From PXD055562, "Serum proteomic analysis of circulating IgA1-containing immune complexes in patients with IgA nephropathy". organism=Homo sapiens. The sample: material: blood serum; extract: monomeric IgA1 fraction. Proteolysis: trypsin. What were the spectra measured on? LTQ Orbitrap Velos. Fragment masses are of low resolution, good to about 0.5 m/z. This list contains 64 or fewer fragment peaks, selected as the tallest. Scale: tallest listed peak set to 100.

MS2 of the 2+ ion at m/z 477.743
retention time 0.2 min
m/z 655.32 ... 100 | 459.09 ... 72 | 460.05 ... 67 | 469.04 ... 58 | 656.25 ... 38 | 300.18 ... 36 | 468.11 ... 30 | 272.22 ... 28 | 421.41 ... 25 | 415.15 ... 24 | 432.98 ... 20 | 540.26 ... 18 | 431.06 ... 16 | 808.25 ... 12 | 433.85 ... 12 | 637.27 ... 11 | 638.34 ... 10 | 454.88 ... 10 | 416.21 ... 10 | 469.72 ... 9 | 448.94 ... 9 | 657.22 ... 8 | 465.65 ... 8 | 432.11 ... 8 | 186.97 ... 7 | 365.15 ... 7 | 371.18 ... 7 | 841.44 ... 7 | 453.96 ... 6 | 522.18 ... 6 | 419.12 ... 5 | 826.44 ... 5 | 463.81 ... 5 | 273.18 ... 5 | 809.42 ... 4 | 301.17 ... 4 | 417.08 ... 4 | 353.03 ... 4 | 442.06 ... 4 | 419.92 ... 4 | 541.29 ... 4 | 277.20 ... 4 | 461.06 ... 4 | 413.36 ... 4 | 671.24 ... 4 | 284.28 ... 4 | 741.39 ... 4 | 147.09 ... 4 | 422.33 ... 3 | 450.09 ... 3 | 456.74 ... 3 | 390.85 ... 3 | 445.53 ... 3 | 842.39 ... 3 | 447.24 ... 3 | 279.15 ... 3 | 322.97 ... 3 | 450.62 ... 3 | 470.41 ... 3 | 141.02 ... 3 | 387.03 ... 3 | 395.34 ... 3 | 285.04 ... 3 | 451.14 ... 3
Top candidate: LWDQQHK
Posterior probability: 98%
Alternatives: nothing close
Elemental formula: C43H63N13O12
Explained intensity: 48%
Bonds covered: 5 of 6
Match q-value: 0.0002
Protein's organism: Homo sapiens
Precursor neutral mass: 953.471 Da
Order not fixed by the main ion series: none
What each peak is:
m/z 147.09: y1
m/z 284.28: y2
m/z 540.26: y4
m/z 655.32: y5
m/z 841.44: y6
m/z 421.41: y6++
m/z 300.18: b2
m/z 415.15: b3
m/z 671.24: b5
m/z 808.25: b6
m/z 637.27: y5-H2O
m/z 272.22: a2
m/z 469.04: parent-H2O++
m/z 469.72: parent-NH3++
m/z 541.29: y4 iso1
m/z 656.25: y5 iso1
m/z 809.42: b6 iso1
m/z 842.39: y6 iso1